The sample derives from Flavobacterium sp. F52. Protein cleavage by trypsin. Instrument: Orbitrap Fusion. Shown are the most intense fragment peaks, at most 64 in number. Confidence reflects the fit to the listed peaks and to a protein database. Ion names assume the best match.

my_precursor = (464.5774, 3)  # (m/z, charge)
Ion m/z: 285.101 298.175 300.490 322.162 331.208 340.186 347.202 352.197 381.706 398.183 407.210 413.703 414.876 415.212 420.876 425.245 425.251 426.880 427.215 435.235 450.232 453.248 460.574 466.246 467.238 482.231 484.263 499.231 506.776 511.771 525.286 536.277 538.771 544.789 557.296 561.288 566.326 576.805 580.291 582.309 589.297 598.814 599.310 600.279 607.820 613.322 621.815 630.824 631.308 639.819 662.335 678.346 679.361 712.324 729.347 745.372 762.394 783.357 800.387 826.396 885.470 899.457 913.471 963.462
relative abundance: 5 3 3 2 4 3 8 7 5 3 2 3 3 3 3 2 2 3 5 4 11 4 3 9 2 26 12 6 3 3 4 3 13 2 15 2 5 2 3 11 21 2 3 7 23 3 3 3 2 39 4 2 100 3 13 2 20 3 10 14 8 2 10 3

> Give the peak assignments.
331.208	y3 +GVR
525.286	y5 +GH
582.309	y6 +G
679.361	y7 +P
340.186	y7 2+
826.396	y8 +M(+15.99)
413.703	y8 2+
963.462	y9 +H
482.231	y9 2+
538.771	y10 2+ +L
589.297	y11 2+ +T
639.819	y12 2+ +T
426.880	y12 3+
566.326	b5
662.335	y7-NH3
762.394	y8-CH4SO
381.706	y8-CH4SO 2+
899.457	y9-CH4SO
450.232	y9-CH4SO 2+
506.776	y10-CH4SO 2+
557.296	y11-CH4SO 2+
580.291	y11-H2O 2+
607.820	y12-CH4SO 2+
631.308	y12-NH3 2+
298.175	b3-H2O
285.101	int(HM(+15.99))
352.197	int(TLH)
398.183	int(LHM(+15.99))
499.231	int(TLHM(+15.99))

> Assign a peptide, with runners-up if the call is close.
{"ITTLHM(+15.99)PGGHGVR": "almost certain"}